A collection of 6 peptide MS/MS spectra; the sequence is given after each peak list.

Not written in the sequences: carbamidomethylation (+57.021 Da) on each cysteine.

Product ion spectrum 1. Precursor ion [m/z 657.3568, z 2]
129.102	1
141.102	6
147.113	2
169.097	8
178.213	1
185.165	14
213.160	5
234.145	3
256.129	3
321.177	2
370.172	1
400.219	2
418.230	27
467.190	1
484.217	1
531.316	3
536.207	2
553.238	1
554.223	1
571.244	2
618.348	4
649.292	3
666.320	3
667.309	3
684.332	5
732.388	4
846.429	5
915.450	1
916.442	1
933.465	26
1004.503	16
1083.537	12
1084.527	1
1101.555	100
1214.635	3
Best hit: VLPASNNSLPSSK (99%)
Peak identities: 129.10: y1-H2O | 141.10: int PA-CO | 147.11: y1 | 169.10: int PA | 185.17: a2 | 213.16: b2 | 234.15: y2 | 256.13: int PAS | 321.18: y3 | 370.17: int PASN | 400.22: y4-H2O | 418.23: y4 | 484.22: int PASNN | 531.32: y5 | 571.24: int PASNNS | 618.35: y6 | 732.39: y7 | 846.43: y8 | 915.45: y9-H2O | 916.44: y9-NH3 | 933.47: y9 | 1004.50: y10 | 1083.54: y11-H2O | 1084.53: y11-NH3 | 1101.56: y11 | 1214.64: y12

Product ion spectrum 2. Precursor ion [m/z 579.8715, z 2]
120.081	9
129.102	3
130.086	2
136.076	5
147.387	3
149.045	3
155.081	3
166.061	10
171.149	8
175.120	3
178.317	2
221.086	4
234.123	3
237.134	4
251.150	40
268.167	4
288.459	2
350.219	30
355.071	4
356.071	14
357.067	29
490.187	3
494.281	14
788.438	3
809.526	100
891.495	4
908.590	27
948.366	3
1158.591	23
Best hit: IHVPIPTILR (90%)
Peak identities: 175.12: y1 | 237.13: int HV | 251.15: b2 | 350.22: b3 | 809.53: y7 | 908.59: y8

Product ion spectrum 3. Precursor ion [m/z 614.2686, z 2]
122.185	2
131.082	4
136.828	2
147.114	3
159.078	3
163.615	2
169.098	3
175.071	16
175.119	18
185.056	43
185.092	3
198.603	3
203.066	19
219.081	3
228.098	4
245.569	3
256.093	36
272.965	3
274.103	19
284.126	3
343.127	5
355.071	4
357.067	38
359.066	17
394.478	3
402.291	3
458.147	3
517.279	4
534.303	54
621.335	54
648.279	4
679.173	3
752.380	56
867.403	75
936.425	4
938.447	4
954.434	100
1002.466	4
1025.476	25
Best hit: DSASDMSPYVR (99%)
Peak identities: 131.08: int SA-CO | 159.08: int SA | 175.07: a2 | 175.12: y1 | 185.06: b2-H2O | 185.09: int SP | 203.07: b2 | 219.08: int MS | 256.09: b3-H2O | 274.10: b3 | 343.13: b4-H2O | 458.15: b5-H2O | 517.28: y4-NH3 | 534.30: y4 | 621.34: y5 | 752.38: y6 | 867.40: y7 | 936.43: y8-H2O | 954.43: y8 | 1025.48: y9

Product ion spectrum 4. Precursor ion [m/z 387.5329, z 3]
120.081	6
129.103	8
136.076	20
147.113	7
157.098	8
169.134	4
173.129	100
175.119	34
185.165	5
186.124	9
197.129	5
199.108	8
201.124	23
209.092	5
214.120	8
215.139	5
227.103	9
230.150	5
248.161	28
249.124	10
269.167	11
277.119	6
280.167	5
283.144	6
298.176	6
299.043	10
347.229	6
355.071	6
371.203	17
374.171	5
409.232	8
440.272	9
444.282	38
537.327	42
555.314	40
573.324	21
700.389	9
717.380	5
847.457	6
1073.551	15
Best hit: SPEFYPHRK (99%)
Peak identities: 120.08: immonium F | 129.10: y1-H2O | 136.08: immonium Y | 147.11: y1 | 157.10: a2 | 269.17: y4++ | 374.17: int PEF | 440.27: y3 | 537.33: y4 | 700.39: y5 | 847.46: y6 | 1073.55: y8

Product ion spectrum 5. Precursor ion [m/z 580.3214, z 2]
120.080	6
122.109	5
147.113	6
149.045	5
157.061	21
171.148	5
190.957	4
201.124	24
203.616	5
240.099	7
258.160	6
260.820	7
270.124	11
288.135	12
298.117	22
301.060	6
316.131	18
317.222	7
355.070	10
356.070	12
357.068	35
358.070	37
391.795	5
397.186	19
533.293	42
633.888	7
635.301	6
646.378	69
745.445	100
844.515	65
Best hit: EWVVLSEGLK (99%)
Peak identities: 147.11: y1 | 201.12: int LS | 288.14: a2 | 298.12: b2-H2O | 316.13: b2 | 317.22: y3 | 397.19: b3-H2O | 533.29: y5 | 646.38: y6 | 745.45: y7 | 844.52: y8

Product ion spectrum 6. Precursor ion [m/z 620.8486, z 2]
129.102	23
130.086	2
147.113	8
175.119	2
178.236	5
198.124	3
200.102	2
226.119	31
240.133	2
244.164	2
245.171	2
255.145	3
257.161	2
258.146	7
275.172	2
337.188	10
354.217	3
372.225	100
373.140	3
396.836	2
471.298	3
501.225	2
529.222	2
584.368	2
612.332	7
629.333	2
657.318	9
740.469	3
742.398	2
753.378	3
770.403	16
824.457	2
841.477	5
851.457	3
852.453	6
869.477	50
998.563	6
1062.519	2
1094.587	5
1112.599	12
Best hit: KNEEGVLVPQK (99%)
Peak identities: 129.10: y1-H2O | 130.09: y1-NH3 | 147.11: y1 | 226.12: b2-NH3 | 257.16: y2-H2O | 258.15: y2-NH3 | 275.17: y2 | 354.22: y3-H2O | 372.23: y3 | 471.30: y4 | 501.23: b4 | 584.37: y5 | 612.33: precursor-NH3++ | 657.32: b6 | 740.47: y7 | 753.38: b7-NH3 | 770.40: b7 | 841.48: a8 | 851.46: b8-H2O | 852.45: b8-NH3 | 869.48: b8 | 998.56: y9 | 1094.59: b10 | 1112.60: y10

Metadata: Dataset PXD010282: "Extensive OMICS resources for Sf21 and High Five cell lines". Organisms in this study: Spodoptera frugiperda and Trichoplusia ni. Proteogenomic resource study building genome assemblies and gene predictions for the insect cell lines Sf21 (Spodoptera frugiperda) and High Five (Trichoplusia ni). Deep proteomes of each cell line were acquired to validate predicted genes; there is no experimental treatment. Digested with trypsin. Multiply charged fragments may be listed at their singly charged m/z, since the data were charge-deconvoluted.